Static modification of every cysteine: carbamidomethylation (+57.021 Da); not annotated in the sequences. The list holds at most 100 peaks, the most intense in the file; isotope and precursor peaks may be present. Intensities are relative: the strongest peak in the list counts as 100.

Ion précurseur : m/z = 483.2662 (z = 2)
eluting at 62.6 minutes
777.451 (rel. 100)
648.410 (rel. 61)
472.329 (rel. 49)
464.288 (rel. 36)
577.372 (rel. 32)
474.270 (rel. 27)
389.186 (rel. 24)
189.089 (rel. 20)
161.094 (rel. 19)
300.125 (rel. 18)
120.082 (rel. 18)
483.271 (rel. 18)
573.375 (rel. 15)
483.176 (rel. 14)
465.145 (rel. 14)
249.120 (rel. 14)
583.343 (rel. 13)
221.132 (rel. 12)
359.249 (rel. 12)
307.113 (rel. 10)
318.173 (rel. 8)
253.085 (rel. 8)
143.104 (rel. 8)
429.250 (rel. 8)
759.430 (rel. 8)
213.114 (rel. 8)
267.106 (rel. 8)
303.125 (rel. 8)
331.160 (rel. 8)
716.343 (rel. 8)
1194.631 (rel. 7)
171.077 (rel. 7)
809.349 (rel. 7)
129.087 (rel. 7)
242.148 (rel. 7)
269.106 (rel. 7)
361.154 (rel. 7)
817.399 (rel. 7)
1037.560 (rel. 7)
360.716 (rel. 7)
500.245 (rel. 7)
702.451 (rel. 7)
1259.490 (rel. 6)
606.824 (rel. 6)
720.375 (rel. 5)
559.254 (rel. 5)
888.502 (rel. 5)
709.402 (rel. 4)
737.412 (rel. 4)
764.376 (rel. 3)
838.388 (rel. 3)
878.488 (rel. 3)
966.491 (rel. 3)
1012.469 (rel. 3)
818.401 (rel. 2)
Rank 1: STEALGFLK, probability 50% or STEAIGFLK, probability 50%
The I/L forms fit the peaks equally well.
Neutral mass: 964.518 Da
Peak annotations (best match):
| m/z | ion |
|---|---|
| 464.288 | y4 |
| 577.372 | y5 |
| 648.410 | y6 |
| 777.451 | y7 |
| 189.089 | b2 |
| 171.077 | b2-H2O |
| 161.094 | a2 |
| 474.270 | prec-H2O++ |
| 483.271 | prec++ |
| 120.082 | imm F |

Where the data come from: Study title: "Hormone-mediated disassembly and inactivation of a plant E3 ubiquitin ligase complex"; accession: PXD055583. The sample comes from Arabidopsis thaliana. Peptides were produced with trypsin as the protease. Acquisition instrument: TripleTOF 5600.